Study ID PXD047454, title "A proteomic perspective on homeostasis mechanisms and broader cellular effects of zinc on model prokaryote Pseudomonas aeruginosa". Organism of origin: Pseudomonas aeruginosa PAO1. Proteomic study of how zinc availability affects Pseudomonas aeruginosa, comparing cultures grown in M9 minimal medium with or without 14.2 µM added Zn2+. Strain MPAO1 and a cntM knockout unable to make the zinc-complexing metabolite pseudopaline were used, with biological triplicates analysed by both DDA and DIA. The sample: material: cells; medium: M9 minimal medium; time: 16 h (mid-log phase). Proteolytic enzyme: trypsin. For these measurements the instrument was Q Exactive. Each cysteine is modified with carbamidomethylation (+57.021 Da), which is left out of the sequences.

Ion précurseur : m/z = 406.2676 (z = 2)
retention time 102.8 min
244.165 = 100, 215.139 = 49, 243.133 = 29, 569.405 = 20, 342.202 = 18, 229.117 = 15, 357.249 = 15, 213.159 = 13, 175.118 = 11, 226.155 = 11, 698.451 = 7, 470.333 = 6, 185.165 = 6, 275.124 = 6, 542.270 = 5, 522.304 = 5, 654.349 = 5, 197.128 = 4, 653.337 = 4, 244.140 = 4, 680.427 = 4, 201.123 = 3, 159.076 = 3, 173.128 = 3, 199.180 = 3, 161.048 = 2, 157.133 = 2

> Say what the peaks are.
185.165 -> int(VL-CO), 201.123 -> int(EV-CO), 213.159 -> int(VL), 215.139 -> a2, 226.155 -> y2-H2O, 229.117 -> int(EV), 243.133 -> b2, 244.165 -> y2, 342.202 -> b3, 357.249 -> y3, 470.333 -> y4, 569.405 -> y5, 680.427 -> y6-H2O

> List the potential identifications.
LEVLLPK (99%)

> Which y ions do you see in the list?
y2, y3, y4 and y5.

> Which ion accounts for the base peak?
At m/z 244.165: y2, corresponding to the last 2 residues (PK), charge 1+.

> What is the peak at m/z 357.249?
mz=357.249; ion=y3; description=the last 3 residues (LPK), charge 1+

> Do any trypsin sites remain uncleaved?
Missed cleavages: none.